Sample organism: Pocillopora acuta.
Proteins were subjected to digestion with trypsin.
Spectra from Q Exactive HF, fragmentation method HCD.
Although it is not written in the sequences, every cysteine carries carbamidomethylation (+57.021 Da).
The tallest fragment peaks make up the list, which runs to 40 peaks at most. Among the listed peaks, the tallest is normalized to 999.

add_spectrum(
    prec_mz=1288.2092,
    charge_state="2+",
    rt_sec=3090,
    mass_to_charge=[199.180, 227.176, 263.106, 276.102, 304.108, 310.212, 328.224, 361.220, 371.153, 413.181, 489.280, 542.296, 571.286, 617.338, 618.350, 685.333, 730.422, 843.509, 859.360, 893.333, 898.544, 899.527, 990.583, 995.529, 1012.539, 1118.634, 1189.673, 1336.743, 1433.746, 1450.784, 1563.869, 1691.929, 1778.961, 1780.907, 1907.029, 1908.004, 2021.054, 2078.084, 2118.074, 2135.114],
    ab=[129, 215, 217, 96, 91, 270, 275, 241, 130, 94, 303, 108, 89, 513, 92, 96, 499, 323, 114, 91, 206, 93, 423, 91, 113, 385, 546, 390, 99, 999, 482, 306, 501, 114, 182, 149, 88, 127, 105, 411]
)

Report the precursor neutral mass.
Evaluating 2 × (m/z − 1.00728) gives 2574.404 Da.

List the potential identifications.
IITIGGNQSQINFAQFLLQQSVR
Posterior probability: 99%

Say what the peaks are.
y12	1450.784
y10	1189.673
y5	617.338
y15	1778.961
y6	730.422
y13	1563.869
y8	990.583
y19	2135.114
y11	1336.743
y9	1118.634
y7	843.509
y14	1691.929
y4	489.280
b3	328.224
b3-H2O	310.212
y3	361.220
b2	227.176
y16	1907.029
a2	199.180
y18	2078.084
b10	1012.539
y19-NH3	2118.074
y12-NH3	1433.746
y17	2021.054

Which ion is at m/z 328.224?
m/z 328.224: b3, the first 3 residues (IIT), charge 1+.

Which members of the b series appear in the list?
b2, b3 and b10.

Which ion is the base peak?
m/z: 1450.784 | Ion: y12 | Description: the last 12 residues (NFAQFLLQQSVR), charge 1+

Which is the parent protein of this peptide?
K Homology domain-containing protein (pdam_00000794, A0A3M6TVQ0, Pocillopora damicornis), residues 332 to 354.